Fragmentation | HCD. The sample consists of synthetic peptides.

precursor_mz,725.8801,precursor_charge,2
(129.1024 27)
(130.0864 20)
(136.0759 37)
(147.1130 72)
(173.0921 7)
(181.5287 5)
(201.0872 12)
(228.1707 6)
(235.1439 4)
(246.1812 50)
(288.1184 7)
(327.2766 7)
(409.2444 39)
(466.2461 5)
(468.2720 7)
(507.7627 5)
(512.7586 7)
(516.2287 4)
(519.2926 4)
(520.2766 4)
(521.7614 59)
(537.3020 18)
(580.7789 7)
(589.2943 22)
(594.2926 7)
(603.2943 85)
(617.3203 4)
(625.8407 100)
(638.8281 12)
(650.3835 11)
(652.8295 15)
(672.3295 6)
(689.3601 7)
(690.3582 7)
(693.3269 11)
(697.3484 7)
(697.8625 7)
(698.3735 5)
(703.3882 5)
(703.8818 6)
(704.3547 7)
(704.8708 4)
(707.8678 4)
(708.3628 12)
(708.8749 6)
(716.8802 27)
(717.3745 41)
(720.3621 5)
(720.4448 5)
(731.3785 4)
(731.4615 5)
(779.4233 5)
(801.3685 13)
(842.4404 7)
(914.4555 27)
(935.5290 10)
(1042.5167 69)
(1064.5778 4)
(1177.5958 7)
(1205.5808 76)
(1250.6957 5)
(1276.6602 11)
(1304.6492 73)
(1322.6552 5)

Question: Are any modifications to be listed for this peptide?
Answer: No, none.

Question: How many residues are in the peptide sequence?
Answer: Residues: 12.

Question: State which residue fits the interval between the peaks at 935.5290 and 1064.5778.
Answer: The gap is 129.0488, which matches glutamate (E), residue mass 129.0426.

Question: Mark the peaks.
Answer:
147.1130,y1 +K
246.1812,y2 +V
409.2444,y3 +Y
537.3020,y4 +Q
650.3835,y5 +I
779.4233,y6 +E
935.5290,y7 +R
468.2720,y7(2+)
1064.5778,y8 +E
625.8407,y10(2+) +SV
690.3582,y11(2+) +E
201.0872,b2 +AE
288.1184,b3 +S
516.2287,b5 +VE
672.3295,b6 +R
801.3685,b7 +E
914.4555,b8 +I
1042.5167,b9 +Q
521.7614,b9(2+)
1205.5808,b10 +Y
603.2943,b10(2+)
1304.6492,b11 +V
652.8295,b11(2+)
129.1024,y1-H2O
130.0864,y1-NH3
228.1707,y2-H2O
519.2926,y4-H2O
520.2766,y4-NH3
617.3203,y10-NH3(2+)
512.7586,b9-H2O(2+)
594.2926,b10-H2O(2+)
173.0921,a2
1276.6602,a11
716.8802,precursor-H2O(2+)
717.3745,precursor-NH3(2+)
136.0759,Y immonium

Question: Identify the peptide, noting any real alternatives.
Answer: AESVEREIQYVK - 99%

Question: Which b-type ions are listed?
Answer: b2, b3, b5, b6, b7, b8, b9, b10 and b11.

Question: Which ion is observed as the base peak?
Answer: The peak at m/z 625.8407 belongs to y10(2+), i.e. the last 10 residues (SVEREIQYVK), charge 2+.

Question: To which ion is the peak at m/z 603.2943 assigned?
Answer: That's b10(2+) at m/z 603.2943, in other words the first 10 residues (AESVEREIQY), charge 2+.

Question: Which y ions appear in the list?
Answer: y1, y2, y3, y4, y5, y6, y7, y8, y10 and y11.